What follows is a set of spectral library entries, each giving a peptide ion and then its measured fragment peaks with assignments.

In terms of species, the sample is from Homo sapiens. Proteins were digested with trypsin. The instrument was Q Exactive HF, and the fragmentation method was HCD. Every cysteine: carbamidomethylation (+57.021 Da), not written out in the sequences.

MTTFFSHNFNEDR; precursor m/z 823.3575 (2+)
peak(101.072, 0.10) peak(104.053, 0.15)[immonium M] peak(110.072, 0.16)[immonium H] peak(120.081, 0.36)[immonium F] peak(129.103, 0.32) peak(130.086, 0.08) peak(136.076, 0.10) peak(147.113, 0.11)
peak(160.079, 0.21) peak(175.119, 0.58)[y1] peak(201.124, 0.12) peak(205.101, 0.15)[a2] peak(215.084, 0.19)[b2-H2O] peak(217.216, 0.08) peak(217.237, 0.17) peak(219.149, 0.25)
peak(221.128, 0.18)[internal TF-CO] peak(229.119, 0.11) peak(233.095, 0.16)[b2] peak(244.094, 0.13)[internal NE] peak(244.166, 0.08) peak(247.144, 0.16) peak(249.124, 0.15)[internal TF] peak(290.146, 0.26)[y2]
peak(298.123, 0.14) peak(301.115, 0.11) peak(303.092, 0.13) peak(316.133, 0.58)[b3-H2O] peak(334.145, 0.11)[b3] peak(335.143, 0.07) peak(376.187, 0.18) peak(453.219, 0.14)
peak(463.201, 0.15)[b4-H2O] peak(466.207, 0.16)[y7 2+] peak(509.721, 0.22)[y8 2+] peak(533.234, 0.12)[y4] peak(583.259, 0.13)[y9 2+] peak(656.793, 0.15)[y10 2+] peak(680.301, 0.22)[y5] peak(685.371, 0.12)
peak(698.809, 0.08)[y11-NH3 2+] peak(707.307, 0.22)[y11 2+] peak(707.819, 0.16) peak(757.839, 0.23)[y12 2+] peak(794.343, 0.47)[y6] peak(795.513, 0.39) peak(805.858, 0.09) peak(812.396, 0.10)
peak(814.362, 0.10)[precursor-H2O 2+] peak(814.852, 0.16)[precursor-NH3 2+] peak(931.399, 0.56)[y7] peak(975.462, 0.15) peak(976.445, 0.09) peak(1001.409, 0.10)[y8-NH3] peak(1018.433, 1.00)[y8] peak(1041.489, 0.18)
peak(1159.585, 0.15) peak(1165.504, 0.62)[y9] peak(1172.529, 0.19) peak(1274.614, 0.07) peak(1275.602, 0.08) peak(1312.582, 0.24)[y10] peak(1314.573, 0.08) peak(1413.623, 0.18)[y11]
Chance of being right: 99%

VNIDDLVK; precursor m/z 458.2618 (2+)
peak(102.055, 0.06) peak(103.055, 0.04) peak(110.072, 0.11) peak(120.081, 1.00) peak(129.103, 0.20)[y1-H2O] peak(130.066, 0.08) peak(130.087, 0.13)[y1-NH3] peak(136.076, 0.13)
peak(147.113, 0.20)[y1] peak(156.081, 0.03) peak(159.092, 0.13) peak(169.097, 0.05) peak(170.060, 0.05) peak(173.093, 0.07) peak(175.119, 0.08) peak(182.082, 0.04)
peak(185.092, 0.03) peak(197.092, 0.04)[b2-NH3] peak(201.087, 0.03) peak(213.087, 0.11) peak(214.097, 0.22) peak(214.119, 0.09)[b2] peak(217.134, 0.09) peak(217.228, 0.04)
peak(225.100, 0.05) peak(245.128, 0.03) peak(246.182, 0.04)[y2] peak(255.145, 0.05) peak(263.103, 0.05) peak(271.157, 0.04) peak(272.173, 0.04) peak(277.118, 0.07)
peak(278.154, 0.04) peak(303.177, 0.05) peak(310.176, 0.18)[b3-NH3] peak(328.145, 0.03) peak(344.145, 0.07) peak(345.174, 0.07) peak(360.156, 0.19) peak(362.172, 0.05)
peak(384.701, 0.36) peak(409.244, 0.05) peak(431.228, 0.07) peak(441.223, 0.04) peak(443.220, 0.04) peak(444.262, 0.04) peak(474.297, 0.04)[y4] peak(489.244, 0.04)
peak(523.224, 0.05) peak(541.312, 0.38) peak(542.313, 0.41) peak(556.316, 0.11) peak(561.317, 0.04) peak(589.322, 0.09)[y5] peak(594.295, 0.04) peak(671.341, 0.19)
peak(702.405, 0.11)[y6] peak(703.399, 0.03) peak(717.324, 0.05) peak(718.337, 0.03) peak(747.393, 0.08) peak(768.394, 0.26) peak(799.422, 0.08)[y7-NH3] peak(816.450, 0.12)[y7]
Chance of being right: 99%

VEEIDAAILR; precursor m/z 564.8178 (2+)
peak(101.072, 0.09) peak(102.056, 0.20)[immonium E] peak(104.053, 0.11) peak(110.072, 0.24) peak(120.081, 0.32) peak(129.103, 0.48) peak(136.076, 0.39) peak(147.113, 0.09)
peak(155.118, 0.09) peak(159.092, 0.19) peak(171.112, 0.07) peak(173.129, 0.46) peak(175.119, 0.50)[y1] peak(181.096, 0.07) peak(183.113, 0.17) peak(187.145, 0.12)
peak(197.129, 0.24) peak(201.124, 1.00)[a2] peak(215.140, 0.19) peak(229.119, 0.42)[b2] peak(235.108, 0.27) peak(252.133, 0.09) peak(265.119, 0.07) peak(269.105, 0.08)
peak(270.145, 0.33) peak(288.156, 0.08) peak(288.203, 0.08)[y2] peak(293.112, 0.08) peak(298.170, 0.07) peak(307.175, 0.17) peak(358.161, 0.13)[b3] peak(364.688, 0.14)
peak(375.235, 0.14) peak(392.705, 0.13) peak(396.187, 0.07) peak(400.229, 0.08) peak(421.230, 0.17) peak(434.220, 0.12) peak(455.743, 0.17) peak(464.747, 0.47)
peak(476.284, 0.28) peak(499.258, 0.19) peak(508.263, 0.71) peak(543.364, 0.16)[y5] peak(555.799, 0.20) peak(613.343, 0.56) peak(627.359, 0.08) peak(628.353, 0.09)
peak(658.391, 0.29)[y6] peak(679.301, 0.15) peak(687.357, 0.10) peak(728.370, 0.58) peak(771.475, 0.19)[y7] peak(784.404, 0.26) peak(808.347, 0.10) peak(841.451, 0.20)
peak(891.475, 0.07) peak(892.487, 0.08) peak(900.516, 0.37)[y8] peak(928.485, 0.42) peak(971.523, 0.08) peak(1015.517, 0.30) peak(1022.473, 0.08) peak(1029.564, 0.09)[y9]
Chance of being right: 99%